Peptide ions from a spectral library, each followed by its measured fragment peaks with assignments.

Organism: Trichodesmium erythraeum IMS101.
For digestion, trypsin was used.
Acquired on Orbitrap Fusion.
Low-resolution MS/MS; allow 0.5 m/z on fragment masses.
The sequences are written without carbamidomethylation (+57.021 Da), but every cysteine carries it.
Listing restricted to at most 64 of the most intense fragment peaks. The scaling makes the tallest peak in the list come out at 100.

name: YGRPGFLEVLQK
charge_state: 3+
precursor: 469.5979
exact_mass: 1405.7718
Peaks
- mz:129.2 relInt:19
- mz:130.2 relInt:15
- mz:136.1 relInt:83 ann:imm(Y)
- mz:137.1 relInt:11
- mz:147.1 relInt:33 ann:y1
- mz:197.2 relInt:7
- mz:201.1 relInt:9
- mz:229.2 relInt:17
- mz:239.1 relInt:11
- mz:240.2 relInt:17
- mz:242.1 relInt:24
- mz:243.2 relInt:16
- mz:257.2 relInt:30 ann:y2-H2O
- mz:258.1 relInt:53 ann:y2-NH3
- mz:259.2 relInt:8
- mz:275.2 relInt:32 ann:y2
- mz:324.2 relInt:8
- mz:325.7 relInt:44
- mz:326.1 relInt:26
- mz:341.2 relInt:9
- mz:342.1 relInt:14
- mz:353.2 relInt:16
- mz:377.2 relInt:24 ann:b3
- mz:382.2 relInt:31
- mz:382.7 relInt:16
- mz:388.2 relInt:38 ann:y3
- mz:389.3 relInt:11 ann:y3+i
- mz:487.3 relInt:46 ann:y4
- mz:488.3 relInt:16 ann:y4+i
- mz:514.3 relInt:8
- mz:515.2 relInt:12
- mz:531.2 relInt:32 ann:b5
- mz:532.3 relInt:10 ann:b5+i
- mz:598.3 relInt:20 ann:y5-H2O
- mz:599.3 relInt:13
- mz:600.3 relInt:12
- mz:616.3 relInt:41 ann:y5
- mz:617.3 relInt:16 ann:y5+i
- mz:622.3 relInt:14
- mz:622.8 relInt:15
- mz:650.3 relInt:83
- mz:651.3 relInt:36
- mz:661.3 relInt:10
- mz:678.3 relInt:100 ann:b6
- mz:679.3 relInt:40 ann:b6+i
- mz:729.4 relInt:17 ann:y6
- mz:730.4 relInt:9 ann:y6+i
- mz:757.4 relInt:29
- mz:758.3 relInt:17
- mz:763.4 relInt:30
- mz:764.4 relInt:15
- mz:791.4 relInt:23 ann:b7
- mz:792.4 relInt:12 ann:b7+i
- mz:856.4 relInt:19
- mz:857.4 relInt:12
- mz:892.4 relInt:12
- mz:893.4 relInt:9
- mz:920.4 relInt:29 ann:b8
- mz:921.4 relInt:17 ann:b8+i
- mz:941.5 relInt:9
- mz:942.5 relInt:9
- mz:969.5 relInt:13
- mz:970.5 relInt:8
- mz:1097.5 relInt:8
How sure: 0.99

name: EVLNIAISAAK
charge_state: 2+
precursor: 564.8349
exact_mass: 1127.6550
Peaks
- mz:129.2 relInt:20
- mz:130.2 relInt:19
- mz:136.1 relInt:15
- mz:141.2 relInt:23
- mz:147.1 relInt:33 ann:y1
- mz:157.1 relInt:23
- mz:169.1 relInt:15
- mz:171.1 relInt:15
- mz:183.1 relInt:48
- mz:186.1 relInt:36
- mz:199.1 relInt:20
- mz:200.1 relInt:27 ann:y2-H2O
- mz:201.2 relInt:95 ann:a2
- mz:211.1 relInt:15 ann:b2-H2O
- mz:218.1 relInt:26 ann:y2
- mz:228.1 relInt:46
- mz:229.1 relInt:43
- mz:272.1 relInt:29
- mz:283.2 relInt:19
- mz:296.1 relInt:17
- mz:299.1 relInt:22
- mz:324.1 relInt:34 ann:b3-H2O
- mz:325.0 relInt:15
- mz:342.1 relInt:17 ann:b3
- mz:343.1 relInt:23
- mz:369.2 relInt:19
- mz:376.2 relInt:56 ann:y4
- mz:393.1 relInt:16
- mz:411.2 relInt:15
- mz:428.2 relInt:25 ann:a4
- mz:438.3 relInt:21 ann:b4-H2O
- mz:439.2 relInt:22 ann:b4-NH3
- mz:445.1 relInt:19
- mz:478.2 relInt:23
- mz:489.3 relInt:54 ann:y5
- mz:502.2 relInt:38
- mz:516.1 relInt:15
- mz:525.3 relInt:15
- mz:533.2 relInt:17
- mz:541.3 relInt:40
- mz:551.3 relInt:23 ann:b5-H2O
- mz:552.3 relInt:17
- mz:560.3 relInt:100 ann:y6
- mz:561.3 relInt:29 ann:y6+i
- mz:570.2 relInt:18
- mz:591.3 relInt:16
- mz:593.3 relInt:20
- mz:656.4 relInt:19 ann:y7-NH3
- mz:673.4 relInt:35 ann:y7
- mz:701.3 relInt:16
- mz:718.2 relInt:17
- mz:732.3 relInt:15
- mz:761.4 relInt:15
- mz:762.3 relInt:16
- mz:770.3 relInt:15
- mz:784.4 relInt:18
- mz:787.5 relInt:63 ann:y8
- mz:788.4 relInt:20 ann:y8+i
- mz:834.4 relInt:17
- mz:846.5 relInt:16
- mz:900.5 relInt:38 ann:y9
- mz:901.5 relInt:30
- mz:915.4 relInt:41
- mz:916.4 relInt:25
How sure: 0.99

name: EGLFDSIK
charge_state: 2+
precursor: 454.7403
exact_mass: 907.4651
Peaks
- mz:128.9 relInt:21
- mz:130.2 relInt:30
- mz:136.1 relInt:28
- mz:141.2 relInt:19
- mz:143.1 relInt:26
- mz:147.1 relInt:51 ann:y1
- mz:155.1 relInt:19
- mz:157.2 relInt:22
- mz:159.1 relInt:18 ann:a2
- mz:169.1 relInt:25 ann:b2-H2O
- mz:173.1 relInt:45
- mz:175.1 relInt:54
- mz:176.1 relInt:22
- mz:183.1 relInt:18
- mz:186.1 relInt:65
- mz:187.1 relInt:37
- mz:197.1 relInt:19
- mz:201.2 relInt:20
- mz:203.1 relInt:16
- mz:214.1 relInt:82
- mz:215.1 relInt:23
- mz:217.1 relInt:36
- mz:226.1 relInt:16
- mz:231.1 relInt:30
- mz:235.0 relInt:19
- mz:239.1 relInt:25
- mz:242.1 relInt:30 ann:y2-H2O
- mz:244.1 relInt:46
- mz:245.1 relInt:43
- mz:260.2 relInt:26 ann:y2
- mz:263.1 relInt:28
- mz:272.1 relInt:18 ann:a3
- mz:288.1 relInt:20
- mz:298.1 relInt:16
- mz:310.1 relInt:19
- mz:332.1 relInt:22
- mz:347.2 relInt:56 ann:y3
- mz:348.2 relInt:18
- mz:350.1 relInt:31
- mz:379.1 relInt:16
- mz:379.5 relInt:21
- mz:390.1 relInt:17 ann:y7²⁺
- mz:395.1 relInt:20
- mz:400.1 relInt:18
- mz:408.1 relInt:20
- mz:431.2 relInt:22
- mz:435.2 relInt:18
- mz:436.2 relInt:47
- mz:437.2 relInt:23
- mz:444.2 relInt:22 ann:y4-H2O
- mz:445.1 relInt:36
- mz:462.2 relInt:84 ann:y4
- mz:531.3 relInt:17
- mz:551.2 relInt:55
- mz:552.2 relInt:22
- mz:598.3 relInt:35
- mz:609.3 relInt:93 ann:y5
- mz:610.3 relInt:47 ann:y5+i
- mz:695.3 relInt:100
- mz:696.4 relInt:32
- mz:723.3 relInt:77
- mz:724.2 relInt:17
- mz:860.3 relInt:30
- mz:861.5 relInt:19
How sure: 0.99

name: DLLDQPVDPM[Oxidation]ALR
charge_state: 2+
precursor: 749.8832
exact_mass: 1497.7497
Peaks
- mz:129.1 relInt:8
- mz:136.1 relInt:7
- mz:169.1 relInt:9
- mz:175.1 relInt:16 ann:y1
- mz:183.1 relInt:10
- mz:187.1 relInt:23
- mz:188.1 relInt:8
- mz:200.1 relInt:35
- mz:201.1 relInt:72 ann:a2
- mz:202.1 relInt:8
- mz:215.1 relInt:15
- mz:216.2 relInt:11
- mz:228.1 relInt:12
- mz:229.1 relInt:58 ann:b2
- mz:230.1 relInt:11
- mz:244.0 relInt:10
- mz:246.1 relInt:7
- mz:258.1 relInt:7
- mz:272.1 relInt:13
- mz:312.1 relInt:9
- mz:342.2 relInt:18 ann:b3 or y3-NH3
- mz:357.2 relInt:14
- mz:358.2 relInt:7
- mz:359.1 relInt:12 ann:y3
- mz:457.2 relInt:12 ann:b4
- mz:457.7 relInt:7 ann:y8²⁺
- mz:512.2 relInt:8
- mz:513.2 relInt:8
- mz:539.3 relInt:100
- mz:539.6 relInt:10
- mz:540.3 relInt:33
- mz:541.2 relInt:10
- mz:542.3 relInt:7
- mz:570.3 relInt:7 ann:y10-H2O²⁺
- mz:584.9 relInt:7
- mz:588.1 relInt:7
- mz:603.3 relInt:92 ann:y5
- mz:604.3 relInt:27 ann:y5+i
- mz:633.7 relInt:8
- mz:718.3 relInt:15 ann:y6
- mz:728.1 relInt:9
- mz:753.3 relInt:15
- mz:754.3 relInt:14
- mz:757.5 relInt:11
- mz:761.4 relInt:15
- mz:850.4 relInt:86
- mz:851.4 relInt:31
- mz:852.3 relInt:9
- mz:868.3 relInt:9
- mz:870.3 relInt:10
- mz:914.5 relInt:69 ann:y8
- mz:915.4 relInt:18 ann:y8+i
- mz:961.5 relInt:10
- mz:982.5 relInt:10
- mz:1025.5 relInt:8 ann:y9-NH3
- mz:1042.5 relInt:9 ann:y9
- mz:1093.5 relInt:20
- mz:1094.4 relInt:20
- mz:1111.5 relInt:17
- mz:1112.5 relInt:15
- mz:1113.5 relInt:9
- mz:1157.5 relInt:10 ann:y10
- mz:1282.5 relInt:8
- mz:1283.6 relInt:7
How sure: 0.99